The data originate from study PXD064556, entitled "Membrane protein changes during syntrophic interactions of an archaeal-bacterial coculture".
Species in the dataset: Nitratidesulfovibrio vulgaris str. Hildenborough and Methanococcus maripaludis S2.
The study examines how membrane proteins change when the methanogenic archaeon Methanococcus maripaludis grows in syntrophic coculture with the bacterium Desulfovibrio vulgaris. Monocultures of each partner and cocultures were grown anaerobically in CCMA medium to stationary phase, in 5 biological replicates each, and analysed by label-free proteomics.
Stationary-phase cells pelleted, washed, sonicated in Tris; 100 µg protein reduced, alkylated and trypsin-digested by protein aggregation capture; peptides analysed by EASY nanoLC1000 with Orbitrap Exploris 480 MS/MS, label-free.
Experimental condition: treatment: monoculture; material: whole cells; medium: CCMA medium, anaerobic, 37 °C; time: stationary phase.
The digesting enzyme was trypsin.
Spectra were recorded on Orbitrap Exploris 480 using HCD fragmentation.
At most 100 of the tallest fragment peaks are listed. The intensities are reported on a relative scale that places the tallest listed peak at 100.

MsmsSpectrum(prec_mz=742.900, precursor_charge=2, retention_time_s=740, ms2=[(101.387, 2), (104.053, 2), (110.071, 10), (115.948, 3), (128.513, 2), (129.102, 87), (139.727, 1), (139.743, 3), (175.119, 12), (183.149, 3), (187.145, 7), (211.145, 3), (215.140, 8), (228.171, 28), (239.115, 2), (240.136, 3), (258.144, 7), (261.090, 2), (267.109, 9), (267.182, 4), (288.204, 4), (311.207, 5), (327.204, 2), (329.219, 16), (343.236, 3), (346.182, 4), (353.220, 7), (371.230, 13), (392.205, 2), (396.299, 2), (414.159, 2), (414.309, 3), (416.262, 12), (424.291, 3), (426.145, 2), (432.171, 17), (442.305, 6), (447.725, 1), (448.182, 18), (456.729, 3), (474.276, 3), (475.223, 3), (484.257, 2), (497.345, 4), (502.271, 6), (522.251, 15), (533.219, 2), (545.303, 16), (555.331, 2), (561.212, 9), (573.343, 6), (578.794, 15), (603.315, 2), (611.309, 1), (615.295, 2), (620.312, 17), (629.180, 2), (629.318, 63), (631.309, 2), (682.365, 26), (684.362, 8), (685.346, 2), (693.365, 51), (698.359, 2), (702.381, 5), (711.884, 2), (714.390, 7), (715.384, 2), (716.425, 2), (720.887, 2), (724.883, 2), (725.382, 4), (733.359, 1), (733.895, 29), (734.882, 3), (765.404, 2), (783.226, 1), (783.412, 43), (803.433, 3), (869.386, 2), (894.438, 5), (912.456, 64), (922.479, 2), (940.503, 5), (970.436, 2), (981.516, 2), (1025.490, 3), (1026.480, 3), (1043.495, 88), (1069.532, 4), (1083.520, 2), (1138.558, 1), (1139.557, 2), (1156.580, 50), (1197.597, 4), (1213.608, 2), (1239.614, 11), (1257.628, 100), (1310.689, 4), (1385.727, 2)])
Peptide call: VKTLMETHEQIR
Match probability: 99%
Chemical formula: C63H109N19O20S
Monoisotopic mass: 1483.7817 Da
Taxon: Methanococcus maripaludis
Measured neutral mass: 1483.785 Da
Ions assigned: {"175.119": "y1+", "288.204": "y2+", "416.262": "y3+", "545.303": "y4+", "682.365": "y5+", "783.412": "y6+", "912.456": "y7+", "456.729": "y7++", "1043.495": "y8+", "522.251": "y8++", "1156.580": "y9+", "578.794": "y9++", "1257.628": "y10+", "629.318": "y10++", "1385.727": "y11+", "693.365": "y11++", "228.171": "b2+", "329.219": "b3+", "442.305": "b4+", "573.343": "b5+", "702.381": "b6+", "803.433": "b7+", "940.503": "b8+", "1069.532": "b9+", "1197.597": "b10+", "1310.689": "b11+", "765.404": "y6-H2O+", "894.438": "y7-H2O+", "447.725": "y7-H2O++", "1025.490": "y8-H2O+", "1139.557": "y9-NH3+", "1239.614": "y10-H2O+", "620.312": "y10-H2O++", "211.145": "b2-NH3+", "311.207": "b3-H2O+", "424.291": "b4-H2O+", "555.331": "b5-H2O+", "922.479": "b8-H2O+", "414.309": "a4+", "733.895": "prec-H2O++", "187.145": "internal-TL-CO", "215.140": "internal-TL", "239.115": "internal-TH", "261.090": "internal-ME", "267.109": "internal-HE", "343.236": "internal-KTL", "346.182": "internal-TLM", "474.276": "internal-KTLM", "475.223": "internal-TLME", "104.053": "imm. M", "110.071": "imm. H"}